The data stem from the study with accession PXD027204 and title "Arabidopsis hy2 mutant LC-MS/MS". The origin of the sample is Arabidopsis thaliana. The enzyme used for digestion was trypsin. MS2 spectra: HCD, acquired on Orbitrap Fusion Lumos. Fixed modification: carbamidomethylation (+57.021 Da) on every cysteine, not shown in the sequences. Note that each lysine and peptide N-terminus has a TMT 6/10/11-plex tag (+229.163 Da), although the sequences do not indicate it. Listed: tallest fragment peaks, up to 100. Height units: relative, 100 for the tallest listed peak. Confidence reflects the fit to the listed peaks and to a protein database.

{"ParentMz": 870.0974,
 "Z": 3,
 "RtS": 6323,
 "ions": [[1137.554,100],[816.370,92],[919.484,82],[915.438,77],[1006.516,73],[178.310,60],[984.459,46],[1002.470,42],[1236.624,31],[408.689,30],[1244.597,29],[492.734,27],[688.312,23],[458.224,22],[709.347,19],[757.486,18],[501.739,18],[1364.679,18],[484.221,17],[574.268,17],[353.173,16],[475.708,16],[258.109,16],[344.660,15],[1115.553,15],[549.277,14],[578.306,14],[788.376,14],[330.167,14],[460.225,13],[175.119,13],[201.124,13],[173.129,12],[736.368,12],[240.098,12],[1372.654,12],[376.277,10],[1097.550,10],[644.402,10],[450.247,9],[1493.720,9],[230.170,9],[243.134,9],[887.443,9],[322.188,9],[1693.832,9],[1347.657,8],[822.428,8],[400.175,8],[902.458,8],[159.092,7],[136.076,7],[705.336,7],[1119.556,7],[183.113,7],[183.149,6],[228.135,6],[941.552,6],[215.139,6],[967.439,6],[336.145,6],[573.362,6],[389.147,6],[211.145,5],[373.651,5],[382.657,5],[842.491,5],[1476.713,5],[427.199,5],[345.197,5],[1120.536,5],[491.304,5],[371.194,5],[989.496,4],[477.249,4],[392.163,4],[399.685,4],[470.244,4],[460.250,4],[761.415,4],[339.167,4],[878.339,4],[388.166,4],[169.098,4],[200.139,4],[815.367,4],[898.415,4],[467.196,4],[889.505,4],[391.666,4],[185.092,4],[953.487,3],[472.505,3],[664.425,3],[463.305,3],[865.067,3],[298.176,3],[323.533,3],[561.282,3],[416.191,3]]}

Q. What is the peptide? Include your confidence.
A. {"DDNNQVSLEQVMSPIMQQFR": "confident"}

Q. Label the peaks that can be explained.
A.
175.119	y1
322.188	y2
450.247	y3
578.306	y4
709.347	y5
822.428	y6
919.484	y7
1006.516	y8
1137.554	y9
1236.624	y10
1364.679	y11
1493.720	y12
1693.832	y14
345.197	b1
460.225	b2
574.268	b3
688.312	b4
816.370	b5
915.438	b6
1002.470	b7
1115.553	b8
1244.597	b9
1372.654	b10
561.282	y4-NH3
902.458	y7-NH3
989.496	y8-NH3
1120.536	y9-NH3
1347.657	y11-NH3
898.415	b6-NH3
984.459	b7-H2O
1097.550	b8-H2O
788.376	a5
887.443	a6
173.129	SL-CO internal
183.113	SL-H2O internal
183.149	PI-CO internal
185.092	SP internal
200.139	QV-CO internal
201.124	SL internal
211.145	PI internal
215.139	LE-CO internal
228.135	QV internal
240.098	EQ-H2O internal
243.134	LE internal
258.109	EQ internal
298.176	SPI internal
330.167	SLE internal
371.194	LEQ internal
388.166	MQQ internal
458.224	SLEQ internal
470.244	PIMQ internal
230.170	tag ion

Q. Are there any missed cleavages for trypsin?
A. No missed cleavages.

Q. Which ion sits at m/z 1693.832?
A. m/z 1693.832 is y14: the last 14 residues (SLEQVMSPIMQQFR), charge 1+.

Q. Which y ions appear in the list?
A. y1, y2, y3, y4, y5, y6, y7, y8, y9, y10, y11, y12 and y14.